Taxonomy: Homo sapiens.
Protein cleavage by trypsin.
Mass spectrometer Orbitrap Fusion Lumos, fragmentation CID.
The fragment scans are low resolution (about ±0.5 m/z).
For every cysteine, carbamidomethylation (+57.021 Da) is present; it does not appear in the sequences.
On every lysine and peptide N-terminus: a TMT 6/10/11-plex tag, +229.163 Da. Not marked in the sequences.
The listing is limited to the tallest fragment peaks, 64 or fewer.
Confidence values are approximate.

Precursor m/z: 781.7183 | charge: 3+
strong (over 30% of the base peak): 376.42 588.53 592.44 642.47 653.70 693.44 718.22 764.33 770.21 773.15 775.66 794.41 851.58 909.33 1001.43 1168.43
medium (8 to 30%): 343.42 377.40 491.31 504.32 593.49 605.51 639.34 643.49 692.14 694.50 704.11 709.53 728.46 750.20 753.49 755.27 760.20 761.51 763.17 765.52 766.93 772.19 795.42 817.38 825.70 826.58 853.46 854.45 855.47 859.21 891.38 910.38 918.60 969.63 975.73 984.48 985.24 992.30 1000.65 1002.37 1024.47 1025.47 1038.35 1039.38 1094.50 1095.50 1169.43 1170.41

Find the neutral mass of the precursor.
First m/z − 1.00728, then × 3: 2342.133 Da.

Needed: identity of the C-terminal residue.
That is lysine (K).

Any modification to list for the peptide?
None.

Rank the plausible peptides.
IPSDTFYDHEDTTTDK
Certainty: near certain, 99%

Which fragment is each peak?
b10(2+): 718.22
y1: 376.42
y13(2+) or y6: 909.33
b11(2+): 775.66
y12(2+): 851.58
y8(2+): 588.53
y15(2+): 1001.43
b9(2+): 653.70
b4: 642.47
y5: 794.41
y4: 693.44
y3: 592.44
b15(2+): 984.48
b1: 343.42
y2: 491.31
b4+i: 643.49
y5+i: 795.42
y4+i: 694.50
y1+i: 377.40
y3+i: 593.49
b15-H2O(2+): 975.73

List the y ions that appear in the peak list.
y1, y2, y3, y4, y5, y8, y12 and y15.